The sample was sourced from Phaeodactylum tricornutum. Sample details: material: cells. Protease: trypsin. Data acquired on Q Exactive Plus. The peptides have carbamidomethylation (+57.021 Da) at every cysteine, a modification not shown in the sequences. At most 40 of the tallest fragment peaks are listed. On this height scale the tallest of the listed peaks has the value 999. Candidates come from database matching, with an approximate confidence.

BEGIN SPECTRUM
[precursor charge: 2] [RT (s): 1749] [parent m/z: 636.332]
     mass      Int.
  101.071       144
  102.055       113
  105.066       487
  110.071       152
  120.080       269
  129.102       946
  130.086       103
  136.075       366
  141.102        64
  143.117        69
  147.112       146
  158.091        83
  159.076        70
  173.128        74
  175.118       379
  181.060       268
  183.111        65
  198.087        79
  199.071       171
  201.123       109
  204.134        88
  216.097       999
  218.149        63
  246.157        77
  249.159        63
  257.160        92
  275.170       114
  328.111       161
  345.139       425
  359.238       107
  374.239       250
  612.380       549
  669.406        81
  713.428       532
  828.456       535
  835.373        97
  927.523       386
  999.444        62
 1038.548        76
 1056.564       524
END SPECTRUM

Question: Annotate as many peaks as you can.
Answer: 175.12 -> y1 +R; 246.16 -> y2 +A; 359.24 -> y3 +I; 612.38 -> y6 +PGV; 713.43 -> y7 +T; 828.46 -> y8 +D; 927.52 -> y9 +V; 1056.56 -> y10 +E; 216.10 -> b2 +SQ; 345.14 -> b3 +E; 158.09 -> y1-NH3; 1038.55 -> y10-H2O; 198.09 -> b2-H2O; 199.07 -> b2-NH3; 328.11 -> b3-NH3; 101.07 -> imm Q; 102.06 -> imm E

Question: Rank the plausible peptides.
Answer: SQEVDTPGVIAR - high, 99%

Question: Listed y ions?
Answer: y1, y2, y3, y6, y7, y8, y9 and y10.